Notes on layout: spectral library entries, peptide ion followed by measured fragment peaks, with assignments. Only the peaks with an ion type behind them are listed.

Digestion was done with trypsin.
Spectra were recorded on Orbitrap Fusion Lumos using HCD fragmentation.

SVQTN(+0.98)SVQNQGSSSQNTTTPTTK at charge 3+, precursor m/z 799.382
Masse 159.113, Int. 0.21 a2
Masse 187.108, Int. 0.19 b2
Masse 315.167, Int. 0.18 b3
Masse 345.142, Int. 0.13 int(QTN(+0.98))
Masse 446.262, Int. 1.00 y4
Masse 547.310, Int. 0.27 y5
Masse 648.358, Int. 0.29 y6
Masse 655.317, Int. 0.16 y13^2
Masse 699.328, Int. 0.14 b7-H2O
Masse 717.343, Int. 0.15 b7
Masse 749.406, Int. 0.24 y7
Masse 776.369, Int. 0.26 y15^2
Masse 793.378, Int. 0.24 prec-H2O^3
Masse 831.887, Int. 0.14 y16-NH3^2
Masse 840.397, Int. 0.31 y16^2
Masse 845.401, Int. 0.14 b8
Masse 863.449, Int. 0.44 y8
Masse 959.440, Int. 0.11 b9
Masse 991.505, Int. 0.14 y9
Masse 1041.487, Int. 0.12 y20^2
Masse 1078.541, Int. 0.15 y10
Masse 1087.507, Int. 0.19 b10
Masse 1165.574, Int. 0.18 y11
Masse 1309.626, Int. 0.20 y13
Certainty: fairly high

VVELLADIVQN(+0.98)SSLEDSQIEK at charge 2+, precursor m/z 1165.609
Masse 276.156, Int. 0.22 y2
Masse 389.240, Int. 0.16 y3
Masse 441.272, Int. 0.15 b4
Masse 554.356, Int. 0.29 b5
Masse 604.331, Int. 0.12 y5
Masse 625.393, Int. 0.31 b6
Masse 719.359, Int. 0.21 y6
Masse 740.420, Int. 0.49 b7
Masse 848.401, Int. 0.23 y7
Masse 853.504, Int. 1.00 b8
Masse 952.573, Int. 0.84 b9
Masse 961.484, Int. 0.13 y8
Masse 1048.518, Int. 0.43 y9
Masse 1080.632, Int. 0.28 b10
Masse 1135.557, Int. 0.12 y10
Masse 1156.595, Int. 0.14 prec-H2O^2
Masse 1250.575, Int. 1.00 y11
Masse 1282.696, Int. 0.20 b12
Masse 1361.612, Int. 0.25 y12-NH3
Masse 1378.636, Int. 0.89 y12
Masse 1477.704, Int. 0.79 y13
Masse 1590.788, Int. 0.18 y14
Masse 1705.818, Int. 0.25 y15
Masse 1776.854, Int. 0.23 y16
Certainty: high